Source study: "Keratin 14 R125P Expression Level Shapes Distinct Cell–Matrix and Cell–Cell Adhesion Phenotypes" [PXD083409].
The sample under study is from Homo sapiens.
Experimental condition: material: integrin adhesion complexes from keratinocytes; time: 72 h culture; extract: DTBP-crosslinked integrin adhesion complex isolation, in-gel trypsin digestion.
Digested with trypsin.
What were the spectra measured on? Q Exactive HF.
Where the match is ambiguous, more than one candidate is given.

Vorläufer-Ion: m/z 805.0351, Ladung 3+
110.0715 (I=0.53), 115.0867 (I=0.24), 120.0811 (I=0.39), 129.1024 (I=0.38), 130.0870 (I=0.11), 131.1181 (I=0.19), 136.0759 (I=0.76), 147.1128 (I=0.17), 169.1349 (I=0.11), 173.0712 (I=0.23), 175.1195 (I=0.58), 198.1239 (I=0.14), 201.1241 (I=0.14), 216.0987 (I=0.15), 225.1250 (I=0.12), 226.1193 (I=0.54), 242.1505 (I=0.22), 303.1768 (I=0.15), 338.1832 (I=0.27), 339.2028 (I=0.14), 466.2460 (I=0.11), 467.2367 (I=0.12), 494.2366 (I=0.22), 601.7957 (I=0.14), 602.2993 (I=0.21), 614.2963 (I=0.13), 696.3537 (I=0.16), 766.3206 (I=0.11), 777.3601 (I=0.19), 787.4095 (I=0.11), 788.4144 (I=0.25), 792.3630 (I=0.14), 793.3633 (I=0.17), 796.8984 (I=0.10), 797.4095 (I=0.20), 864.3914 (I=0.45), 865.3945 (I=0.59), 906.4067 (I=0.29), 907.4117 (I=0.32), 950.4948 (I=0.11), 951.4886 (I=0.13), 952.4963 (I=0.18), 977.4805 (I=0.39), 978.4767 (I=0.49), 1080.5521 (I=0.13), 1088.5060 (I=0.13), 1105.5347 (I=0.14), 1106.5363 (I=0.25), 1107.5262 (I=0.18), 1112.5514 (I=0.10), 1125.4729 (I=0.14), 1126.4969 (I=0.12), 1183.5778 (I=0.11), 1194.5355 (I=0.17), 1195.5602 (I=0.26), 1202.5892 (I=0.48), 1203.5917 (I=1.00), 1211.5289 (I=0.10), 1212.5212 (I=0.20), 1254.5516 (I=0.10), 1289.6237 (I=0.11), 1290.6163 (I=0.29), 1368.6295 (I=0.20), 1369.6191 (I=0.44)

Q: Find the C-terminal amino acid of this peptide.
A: The residue is arginine (R).

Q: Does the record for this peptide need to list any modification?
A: Yes. What should be reported: dioxidation on W9.

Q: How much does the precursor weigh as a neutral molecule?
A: 2412.083 Da. Working: subtract the proton mass 1.00728 from the m/z, then multiply by 3.

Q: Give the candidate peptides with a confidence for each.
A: LNEHPSNNW(diox)SPQLSYFEYR
Match probability: 90%

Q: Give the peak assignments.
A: 136.0759: imm Y, 175.1195: y1, 110.0715: imm H, 1202.5892: y9, 864.3914: y6, 977.4805: y7, 120.0811: imm F, 907.4117: b8 iso1, 906.4067: b8, 338.1832: y2, 494.2366: b4, 777.3601: y5, 792.3630: b7, 339.2028: internal-PQL, 1105.5347: y8, 601.7957: y9²⁺, 1088.5060: y8-NH3, 614.2963: y4, 1289.6237: y10, 466.2460: a4

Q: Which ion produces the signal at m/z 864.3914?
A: For m/z 864.3914, the assignment is y6: the last 6 residues (SYFEYR), charge 1+.

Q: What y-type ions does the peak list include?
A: y1, y2, y4, y5, y6, y7, y8, y9 and y10.

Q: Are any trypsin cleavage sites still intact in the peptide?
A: No, none.